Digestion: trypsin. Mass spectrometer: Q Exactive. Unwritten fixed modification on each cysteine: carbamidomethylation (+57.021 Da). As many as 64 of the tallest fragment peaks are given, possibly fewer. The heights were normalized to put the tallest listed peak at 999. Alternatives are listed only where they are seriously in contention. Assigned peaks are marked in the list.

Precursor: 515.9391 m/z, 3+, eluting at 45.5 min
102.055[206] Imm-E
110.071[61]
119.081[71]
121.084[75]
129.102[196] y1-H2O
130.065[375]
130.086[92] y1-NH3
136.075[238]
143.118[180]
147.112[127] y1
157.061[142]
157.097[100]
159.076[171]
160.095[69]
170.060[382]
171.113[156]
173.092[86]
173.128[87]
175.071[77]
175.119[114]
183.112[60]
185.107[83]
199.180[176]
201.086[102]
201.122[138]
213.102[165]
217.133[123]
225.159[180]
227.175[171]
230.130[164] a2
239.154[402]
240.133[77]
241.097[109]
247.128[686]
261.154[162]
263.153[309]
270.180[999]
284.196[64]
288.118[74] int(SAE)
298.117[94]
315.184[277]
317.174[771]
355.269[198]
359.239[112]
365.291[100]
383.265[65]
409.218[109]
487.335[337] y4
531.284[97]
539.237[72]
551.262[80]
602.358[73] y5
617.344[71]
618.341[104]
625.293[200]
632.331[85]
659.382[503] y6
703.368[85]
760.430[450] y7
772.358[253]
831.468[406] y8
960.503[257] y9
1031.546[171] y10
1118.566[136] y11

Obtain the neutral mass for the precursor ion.
1544.795 Da, which is the difference m/z − 1.00728 multiplied by 3.

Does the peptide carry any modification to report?
The answer is no.

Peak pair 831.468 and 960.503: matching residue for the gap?
That is a gap of 129.035, so it matches glutamate (E) (residue mass 129.043).

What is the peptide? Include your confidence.
WAGLSAEATGDALRK, probability 0.99